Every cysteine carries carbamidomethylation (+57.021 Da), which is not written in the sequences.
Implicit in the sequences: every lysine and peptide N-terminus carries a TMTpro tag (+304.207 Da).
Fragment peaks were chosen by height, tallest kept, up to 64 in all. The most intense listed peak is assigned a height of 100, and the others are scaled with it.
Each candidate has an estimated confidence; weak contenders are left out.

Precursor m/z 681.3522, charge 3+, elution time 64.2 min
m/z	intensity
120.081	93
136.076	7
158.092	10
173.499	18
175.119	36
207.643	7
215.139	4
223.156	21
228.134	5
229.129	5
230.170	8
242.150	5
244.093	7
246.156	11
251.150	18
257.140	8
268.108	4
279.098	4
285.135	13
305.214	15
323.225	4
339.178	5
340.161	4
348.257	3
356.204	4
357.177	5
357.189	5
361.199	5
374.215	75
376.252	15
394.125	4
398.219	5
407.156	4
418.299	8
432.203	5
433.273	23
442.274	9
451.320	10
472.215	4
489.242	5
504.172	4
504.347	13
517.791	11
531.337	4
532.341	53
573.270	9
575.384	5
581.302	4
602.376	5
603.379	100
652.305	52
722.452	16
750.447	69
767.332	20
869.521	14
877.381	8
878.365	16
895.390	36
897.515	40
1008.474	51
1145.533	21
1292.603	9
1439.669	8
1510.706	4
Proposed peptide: AGVAFFHLQDYDQAR
P(correct): 99%
Modified residues: only the fixed ones | Chemical formula: C87[13C]7H137N23[15N]2O26 | Calculated monoisotopic mass: 2041.0342 Da | Error: +0.3 ppm | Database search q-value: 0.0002 | Protein match: Tetratricopeptide repeat protein 9C (Ttc9c, Q6P5P3) | Position in protein: 114-128 | Protein's organism: Rattus norvegicus | Precursor neutral mass: 2041.035 Da | Order taken from the database: none
What each peak is:
120.081	93	immonium F
136.076	7	immonium Y
158.092	10	y1-NH3
173.499	18	?
175.119	36	y1
207.643	7	?
215.139	4	?
223.156	21	internal HL-CO
228.134	5	internal GVA
229.129	5	y2-NH3
230.170	8	?
242.150	5	internal LQ
244.093	7	internal QD
246.156	11	y2
251.150	18	internal HL
257.140	8	internal FH-CO
268.108	4	?
279.098	4	internal DY
285.135	13	internal FH
305.214	15	tag ion
323.225	4	?
339.178	5	?
340.161	4	?
348.257	3	a1
356.204	4	y3-H2O
357.177	5	internal LQD
357.189	5	y3-NH3
361.199	5	?
374.215	75	y3
376.252	15	b1
394.125	4	internal DYD
398.219	5	internal FHL
407.156	4	internal QDY
418.299	8	?
432.203	5	internal FFH
433.273	23	b2
442.274	9	?
451.320	10	?
472.215	4	y4-NH3
489.242	5	y4
504.172	4	?
504.347	13	a3
517.791	11	b7(2+)
531.337	4	?
532.341	53	b3
573.270	9	y9(2+)
575.384	5	a4
581.302	4	?
602.376	5	?
603.379	100	b4
652.305	52	y5
722.452	16	a5
750.447	69	b5
767.332	20	y6
869.521	14	a6
877.381	8	y7-H2O
878.365	16	y7-NH3
895.390	36	y7
897.515	40	b6
1008.474	51	y8
1145.533	21	y9
1292.603	9	y10
1439.669	8	y11
1510.706	4	y12

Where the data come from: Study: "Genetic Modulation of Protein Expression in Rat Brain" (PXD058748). Sample organism: Rattus norvegicus. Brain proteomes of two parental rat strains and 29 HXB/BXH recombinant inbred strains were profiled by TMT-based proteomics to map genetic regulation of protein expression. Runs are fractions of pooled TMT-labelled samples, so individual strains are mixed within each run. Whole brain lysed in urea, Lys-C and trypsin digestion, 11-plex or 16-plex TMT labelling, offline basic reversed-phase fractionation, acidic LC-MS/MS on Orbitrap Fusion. Sample details: material: whole brain. Peptides were generated by digestion with trypsin. MS2 spectra: HCD, acquired on Orbitrap Fusion.